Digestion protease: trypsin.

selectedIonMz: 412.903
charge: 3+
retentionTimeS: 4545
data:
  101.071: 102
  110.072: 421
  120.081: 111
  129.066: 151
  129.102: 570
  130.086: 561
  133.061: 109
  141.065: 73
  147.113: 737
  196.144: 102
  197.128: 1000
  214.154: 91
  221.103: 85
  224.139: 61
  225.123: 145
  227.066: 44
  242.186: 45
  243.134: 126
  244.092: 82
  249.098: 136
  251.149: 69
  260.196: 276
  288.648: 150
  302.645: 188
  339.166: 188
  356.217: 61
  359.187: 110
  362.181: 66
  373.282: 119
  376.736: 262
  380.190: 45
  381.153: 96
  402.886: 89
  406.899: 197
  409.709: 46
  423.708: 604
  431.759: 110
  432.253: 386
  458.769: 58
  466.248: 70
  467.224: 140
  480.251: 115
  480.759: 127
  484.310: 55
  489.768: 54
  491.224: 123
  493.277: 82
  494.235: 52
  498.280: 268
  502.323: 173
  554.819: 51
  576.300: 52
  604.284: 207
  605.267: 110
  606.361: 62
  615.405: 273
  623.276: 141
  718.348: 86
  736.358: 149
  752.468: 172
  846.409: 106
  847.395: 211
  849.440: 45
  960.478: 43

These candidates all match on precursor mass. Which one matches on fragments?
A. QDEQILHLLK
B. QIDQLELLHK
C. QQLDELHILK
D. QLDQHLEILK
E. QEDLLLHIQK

D
Counting the matched b and y ions gives 5 for A, 5 for B, 6 for C, 9 for D and 3 for E.

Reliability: 0.99
Fragment assignments: a1 = 101.07, imm. H = 110.07, y1-H2O = 129.10, y1-NH3 = 130.09, y1 = 147.11, a2 = 214.15, b2-H2O = 224.14, b2-NH3 = 225.12, y2-H2O = 242.19, int LE = 243.13, int DQ = 244.09, int HL = 251.15, y2 = 260.20, b5-H2O^2 = 302.65, b3-H2O = 339.17, int LEI = 356.22, b6-H2O^2 = 359.19, int HLE-H2O = 362.18, y3 = 373.28, y6^2 = 376.74, int HLE = 380.19, int DQH = 381.15, p-H2O^3 = 406.90, b7-H2O^2 = 423.71, y7-H2O^2 = 431.76, y7-NH3^2 = 432.25, b4-H2O = 467.22, b8-H2O^2 = 480.25, y4-H2O = 484.31, y8-NH3^2 = 489.77, int HLEI = 493.28, int LDQH = 494.24, y8^2 = 498.28, y4 = 502.32, y9^2 = 554.82, b5-H2O = 604.28, b5-NH3 = 605.27, y5 = 615.41, b6-NH3 = 718.35, y6 = 752.47, b7-H2O = 846.41, b7-NH3 = 847.40, b8-NH3 = 960.48